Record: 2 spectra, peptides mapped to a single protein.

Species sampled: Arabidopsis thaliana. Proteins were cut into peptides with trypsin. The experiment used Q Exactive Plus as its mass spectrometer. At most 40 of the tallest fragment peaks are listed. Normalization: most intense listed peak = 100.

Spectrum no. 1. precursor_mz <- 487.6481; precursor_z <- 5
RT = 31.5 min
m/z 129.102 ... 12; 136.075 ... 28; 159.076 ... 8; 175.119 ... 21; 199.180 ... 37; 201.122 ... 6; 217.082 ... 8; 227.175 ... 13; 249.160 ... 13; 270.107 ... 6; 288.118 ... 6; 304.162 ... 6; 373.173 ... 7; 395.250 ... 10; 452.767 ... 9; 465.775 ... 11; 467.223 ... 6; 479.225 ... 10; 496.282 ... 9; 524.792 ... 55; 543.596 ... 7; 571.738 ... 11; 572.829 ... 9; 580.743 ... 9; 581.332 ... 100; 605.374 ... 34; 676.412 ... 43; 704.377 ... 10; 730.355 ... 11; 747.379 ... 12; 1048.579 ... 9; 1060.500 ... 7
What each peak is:
175.119 → y1 +R
605.374 → y5
676.412 → y6 +A
395.250 → y7^2 +L
452.767 → y8^2 +D
496.282 → y9^2 +S
1048.579 → y10 +G
524.792 → y10^2
581.332 → y11^2 +I
159.076 → b2 +AS
288.118 → b3 +E
580.743 → b11^2
572.829 → y11-NH3^2
270.107 → b3-H2O
571.738 → b11-H2O^2
199.180 → int. II-CO
217.082 → int. SE
227.175 → int. II
373.173 → int. IGSD
Putative peptide: ASEANDKNDNTIIGSDLASSKKR
Est. probability: 99%
Other possibilities: none

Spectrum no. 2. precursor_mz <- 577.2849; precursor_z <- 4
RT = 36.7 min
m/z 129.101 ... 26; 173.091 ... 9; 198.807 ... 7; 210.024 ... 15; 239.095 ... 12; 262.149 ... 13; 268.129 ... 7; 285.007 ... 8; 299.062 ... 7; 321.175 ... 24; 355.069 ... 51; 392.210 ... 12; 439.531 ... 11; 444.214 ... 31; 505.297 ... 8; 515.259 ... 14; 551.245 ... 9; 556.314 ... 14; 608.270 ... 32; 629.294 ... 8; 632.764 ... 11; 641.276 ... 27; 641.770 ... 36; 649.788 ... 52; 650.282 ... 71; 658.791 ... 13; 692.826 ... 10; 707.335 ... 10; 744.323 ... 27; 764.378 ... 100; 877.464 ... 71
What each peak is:
321.175 → y3 +SSK
392.210 → y4 +A
505.297 → y5 +L
764.378 → y8 +GSD
877.464 → y9 +I
444.214 → b4
515.259 → b5 +A
629.294 → b6 +N
744.323 → b7 +D
551.245 → b10^2 +KND
608.270 → b11^2 +N
658.791 → b12^2 +T
439.531 → b12^3
129.101 → y1-H2O
649.788 → b12-H2O^2
650.282 → b12-NH3^2
Putative peptide: RASEANDKNDNTIIGSDLASSK
Est. probability: 99%
Other possibilities: none

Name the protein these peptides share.
Ubiquitin-activating enzyme E1 1 (UBA1, P93028).

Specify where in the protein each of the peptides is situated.
RASEANDKNDNTIIGSDLASSK (5-26), ASEANDKNDNTIIGSDLASSKKR (6-28).

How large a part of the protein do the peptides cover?
2% coverage, from 24 of 1080 residues.